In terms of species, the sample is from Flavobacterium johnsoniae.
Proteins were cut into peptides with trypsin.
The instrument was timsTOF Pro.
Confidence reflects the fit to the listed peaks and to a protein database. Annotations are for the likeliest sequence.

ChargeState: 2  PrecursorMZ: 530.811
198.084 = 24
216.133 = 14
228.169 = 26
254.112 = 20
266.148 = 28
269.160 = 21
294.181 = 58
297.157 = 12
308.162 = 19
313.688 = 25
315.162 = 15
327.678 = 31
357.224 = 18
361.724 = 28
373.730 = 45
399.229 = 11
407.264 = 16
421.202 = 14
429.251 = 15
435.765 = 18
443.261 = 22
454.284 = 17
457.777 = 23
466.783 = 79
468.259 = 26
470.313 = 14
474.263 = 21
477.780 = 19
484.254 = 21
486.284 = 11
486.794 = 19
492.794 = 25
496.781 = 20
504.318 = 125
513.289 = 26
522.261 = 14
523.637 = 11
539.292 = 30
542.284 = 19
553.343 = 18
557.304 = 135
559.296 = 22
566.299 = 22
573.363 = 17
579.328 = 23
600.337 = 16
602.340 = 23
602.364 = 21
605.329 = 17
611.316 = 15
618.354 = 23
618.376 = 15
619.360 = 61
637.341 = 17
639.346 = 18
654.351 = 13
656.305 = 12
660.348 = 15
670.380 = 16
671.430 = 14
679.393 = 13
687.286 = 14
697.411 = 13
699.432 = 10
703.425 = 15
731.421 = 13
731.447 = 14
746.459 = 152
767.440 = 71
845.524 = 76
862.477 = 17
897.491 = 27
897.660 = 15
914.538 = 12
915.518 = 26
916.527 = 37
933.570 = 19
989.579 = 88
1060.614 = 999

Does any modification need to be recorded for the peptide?
No reportable modification.

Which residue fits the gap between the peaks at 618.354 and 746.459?
The separation is 128.105, consistent with lysine (K) at residue mass 128.095.

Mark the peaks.
y2	294.18
y3	407.26
y4	504.32
y5	618.35
y6	746.46
y6 2+	373.73
y7	845.52
y8 2+	466.78
y9	989.58
b4	315.16
b5	443.26
b6	557.30
b7	654.35
b7 2+	327.68
b8	767.44
y8-H2O	914.54
y8-NH3	915.52
y8-H2O 2+	457.78
y9-H2O 2+	486.28
b3-H2O	198.08
b4-H2O	297.16
b6-H2O	539.29
b9-NH3	897.49
parent	1060.61

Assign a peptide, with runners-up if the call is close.
* AGSVKNPLFK (99%)

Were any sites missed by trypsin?
1 missed: after K5.

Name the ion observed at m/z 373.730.
For m/z 373.730, the assignment is y6 2+: the last 6 residues (KNPLFK), charge 2+.

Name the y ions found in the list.
y2, y3, y4, y5, y6, y7, y8 and y9.

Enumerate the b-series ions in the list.
b4, b5, b6, b7 and b8.